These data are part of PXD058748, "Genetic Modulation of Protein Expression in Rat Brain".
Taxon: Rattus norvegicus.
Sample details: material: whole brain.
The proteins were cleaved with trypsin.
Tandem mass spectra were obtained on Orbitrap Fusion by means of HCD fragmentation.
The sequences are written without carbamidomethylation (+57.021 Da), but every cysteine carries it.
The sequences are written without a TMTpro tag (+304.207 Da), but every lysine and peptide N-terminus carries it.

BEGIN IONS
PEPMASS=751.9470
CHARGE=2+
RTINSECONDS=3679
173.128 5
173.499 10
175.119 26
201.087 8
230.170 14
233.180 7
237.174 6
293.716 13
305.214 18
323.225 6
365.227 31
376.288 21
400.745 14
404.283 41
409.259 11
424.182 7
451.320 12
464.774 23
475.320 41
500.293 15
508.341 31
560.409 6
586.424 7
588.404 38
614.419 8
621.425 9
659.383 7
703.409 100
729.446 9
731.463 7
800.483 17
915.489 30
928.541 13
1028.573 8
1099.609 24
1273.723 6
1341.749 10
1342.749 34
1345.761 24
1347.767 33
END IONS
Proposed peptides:
- VALPDGATVTVR - very high
Formula: C60[13C]7H116N16[15N]2O20; Calculated monoisotopic mass: 1501.8789 Da; Precursor mass error: +0.4 ppm; Bond coverage: 6 of 11; Organism: Rattus norvegicus
Assigned peaks:
175.12	y1
305.21	tag ion
376.29	a1
404.28	b1
475.32	b2
560.41	a3
588.40	b3
703.41	y7
800.48	b5
915.49	y9
928.54	b7
1028.57	y10
1099.61	y11